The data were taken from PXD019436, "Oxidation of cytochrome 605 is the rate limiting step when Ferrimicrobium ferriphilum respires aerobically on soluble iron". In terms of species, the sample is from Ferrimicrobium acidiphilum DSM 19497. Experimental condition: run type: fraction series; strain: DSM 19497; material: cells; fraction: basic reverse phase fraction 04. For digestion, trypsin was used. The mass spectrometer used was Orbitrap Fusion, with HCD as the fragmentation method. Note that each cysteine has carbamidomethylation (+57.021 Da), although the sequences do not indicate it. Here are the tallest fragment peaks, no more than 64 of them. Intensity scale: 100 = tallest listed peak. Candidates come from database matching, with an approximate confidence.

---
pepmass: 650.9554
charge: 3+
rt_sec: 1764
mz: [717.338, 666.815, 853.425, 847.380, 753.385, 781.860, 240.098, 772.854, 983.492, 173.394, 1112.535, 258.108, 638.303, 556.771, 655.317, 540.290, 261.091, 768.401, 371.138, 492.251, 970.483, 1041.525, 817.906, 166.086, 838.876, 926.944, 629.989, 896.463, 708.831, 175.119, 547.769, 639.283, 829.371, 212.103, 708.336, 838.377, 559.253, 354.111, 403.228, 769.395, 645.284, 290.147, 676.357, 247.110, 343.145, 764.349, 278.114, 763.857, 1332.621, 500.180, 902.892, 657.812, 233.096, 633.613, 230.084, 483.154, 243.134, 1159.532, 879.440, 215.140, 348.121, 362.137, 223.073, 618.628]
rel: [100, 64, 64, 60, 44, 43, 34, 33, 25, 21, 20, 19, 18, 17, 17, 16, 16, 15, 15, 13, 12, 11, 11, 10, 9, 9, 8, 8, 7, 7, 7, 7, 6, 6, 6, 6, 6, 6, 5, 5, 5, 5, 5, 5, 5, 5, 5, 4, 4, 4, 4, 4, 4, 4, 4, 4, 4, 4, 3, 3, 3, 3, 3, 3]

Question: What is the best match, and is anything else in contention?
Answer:
1. EQMETGYESQLDHLDR (99%)

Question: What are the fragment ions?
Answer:
y1 175.119
int. ME-CO 233.096
b2-H2O 240.098
b2 258.108
int. ME 261.091
y2 290.147
int. MET 362.137
b3-H2O 371.138
y3 403.228
y8++ 492.251
b4-H2O 500.180
y4 540.290
y9-H2O++ 547.769
y9++ 556.771
y10++ 638.303
p-NH3+++ 645.284
y5 655.317
y11-H2O++ 657.812
y11++ 666.815
y12-H2O++ 708.336
y12-NH3++ 708.831
y12++ 717.338
y6 768.401
y13-H2O++ 772.854
y13++ 781.860
y14-H2O++ 838.377
y14-H2O++ iso1 838.876
y14++ 847.380
y7-NH3 879.440
y7 896.463
y15-NH3++ 902.892
y8 983.492
y9 1112.535
y11 1332.621

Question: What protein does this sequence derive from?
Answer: Uncharacterized protein (FEAC_07740, A0A0D8FVP2), residues 5 to 20.